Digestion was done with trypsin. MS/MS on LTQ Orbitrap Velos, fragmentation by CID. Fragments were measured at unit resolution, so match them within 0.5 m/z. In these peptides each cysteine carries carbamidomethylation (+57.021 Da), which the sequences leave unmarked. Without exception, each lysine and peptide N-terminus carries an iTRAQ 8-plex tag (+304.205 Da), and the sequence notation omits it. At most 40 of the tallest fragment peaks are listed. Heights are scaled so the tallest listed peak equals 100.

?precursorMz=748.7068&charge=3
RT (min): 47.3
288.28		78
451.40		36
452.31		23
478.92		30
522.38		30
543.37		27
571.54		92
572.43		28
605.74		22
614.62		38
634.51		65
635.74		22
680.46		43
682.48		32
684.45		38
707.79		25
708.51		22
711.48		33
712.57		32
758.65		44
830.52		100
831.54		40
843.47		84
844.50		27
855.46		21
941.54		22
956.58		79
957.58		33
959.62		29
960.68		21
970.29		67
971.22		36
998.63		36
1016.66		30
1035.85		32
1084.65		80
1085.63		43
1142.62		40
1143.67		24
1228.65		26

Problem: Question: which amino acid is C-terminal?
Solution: Arginine, R.

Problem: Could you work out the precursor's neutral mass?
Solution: By the relation M = (m/z − 1.00728) × 3, M is 2243.099 Da.

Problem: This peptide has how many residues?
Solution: A total of 17 residues.

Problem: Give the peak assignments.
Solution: 288.28 y2 +IR; 830.52 y7; 959.62 y8 +E; 1016.66 y9 +G; 680.46 b3 +M[Oxidation]LD; 843.47 b4 +Y; 956.58 b5 +L; 478.92 b5++; 1084.65 b6 +Q; 1228.65 b8 +GS; 707.79 b10++ +GE; 758.65 b11++ +T; 1035.85 b16++; 941.54 y8-H2O; 634.51 b9-H2O++; 831.54 y7 M+1; 844.50 b4 M+1; 957.58 b5 M+1; 960.68 y8 M+1; 1085.63 b6 M+1

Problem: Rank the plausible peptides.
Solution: M[Oxidation]LDYLQGSGETPQTDIR - near certain, 99%

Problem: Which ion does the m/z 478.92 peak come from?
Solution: You are looking at b5++ at m/z 478.92, which corresponds to the first 5 residues (MLDYL), charge 2+.